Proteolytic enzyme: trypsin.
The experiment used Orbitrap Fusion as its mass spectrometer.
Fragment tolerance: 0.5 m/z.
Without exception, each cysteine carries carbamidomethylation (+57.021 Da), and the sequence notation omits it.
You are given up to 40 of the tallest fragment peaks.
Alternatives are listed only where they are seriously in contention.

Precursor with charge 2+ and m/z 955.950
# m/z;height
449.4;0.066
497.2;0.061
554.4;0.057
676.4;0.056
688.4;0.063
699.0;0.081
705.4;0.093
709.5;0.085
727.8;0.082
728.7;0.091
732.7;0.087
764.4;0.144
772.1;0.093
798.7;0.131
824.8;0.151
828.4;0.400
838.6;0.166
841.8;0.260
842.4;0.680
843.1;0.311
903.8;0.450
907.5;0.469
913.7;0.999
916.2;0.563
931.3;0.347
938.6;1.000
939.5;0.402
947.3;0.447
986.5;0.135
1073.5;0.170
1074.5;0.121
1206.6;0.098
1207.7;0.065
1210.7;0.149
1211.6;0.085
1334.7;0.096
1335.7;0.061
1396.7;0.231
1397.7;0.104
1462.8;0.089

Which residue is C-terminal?
Lysine, symbol K.

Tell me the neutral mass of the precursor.
(m/z − 1.00728) × 2 = 1909.885 Da.

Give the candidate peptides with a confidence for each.
NLSTVGEHSSGHQQSTNK
Confidence: 99%

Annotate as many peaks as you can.
449.4: y4
497.2: b5-H2O
554.4: b6-H2O
688.4: y6-NH3
699.0: y13(2+)
705.4: y6
838.6: b8
842.4: y7
907.5: b9-H2O
947.3: prec-H2O(2+)
986.5: y9
1073.5: y10
1074.5: y10 isotope
1206.6: b12
1207.7: b12 isotope
1210.7: y11
1211.6: y11 isotope
1334.7: b13
1335.7: b13 isotope
1396.7: y13
1397.7: y13 isotope
1462.8: b14

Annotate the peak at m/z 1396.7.
At m/z 1396.7 the ion is y13, which denotes the last 13 residues (GEHSSGHQQSTNK), charge 1+.